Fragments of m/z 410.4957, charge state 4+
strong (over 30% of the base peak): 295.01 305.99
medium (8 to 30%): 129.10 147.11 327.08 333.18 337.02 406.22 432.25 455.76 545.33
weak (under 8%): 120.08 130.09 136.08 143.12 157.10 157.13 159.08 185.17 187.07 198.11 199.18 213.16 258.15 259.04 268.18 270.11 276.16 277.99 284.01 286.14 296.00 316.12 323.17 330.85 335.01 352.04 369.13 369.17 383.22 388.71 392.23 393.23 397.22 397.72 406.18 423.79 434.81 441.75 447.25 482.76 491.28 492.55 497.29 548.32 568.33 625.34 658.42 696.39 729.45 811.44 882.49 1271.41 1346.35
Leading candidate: KRPN(deam)GVSAVALLVGEK (0.99)
Modified residues: deamidation on N4 | Formula: C72H127N21O22 | Calculated mass: 1637.9465 Da | Mass error: +4.4 ppm | Matched intensity: 35% | Cleavages seen: 9 of 15 | Source protein: Splicing factor C9orf78 (C9orf78, Q9NZ63) | Organism: Homo sapiens
Peak labels: 147.11: y1 +K | 276.16: y2 +E | 333.18: y3 +G | 432.25: y4 +V | 545.33: y5 +L | 658.42: y6 +L | 729.45: y7 +A | 497.29: b4 | 811.44: b8 | 406.22: b8^2+ | 455.76: b9^2+ +V | 491.28: b10^2+ +A | 129.10: y1-H2O | 130.09: y1-NH3 | 258.15: y2-H2O | 268.18: b2-NH3 | 397.22: b8-H2O^2+ | 397.72: b8-NH3^2+ | 447.25: b9-NH3^2+ | 482.76: b10-NH3^2+ | 270.11: int. PN(deam)G | 286.14: int. VGE

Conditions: The biological material was derived from Homo sapiens. Peptides were produced with trypsin as the protease. Fragmented by HCD.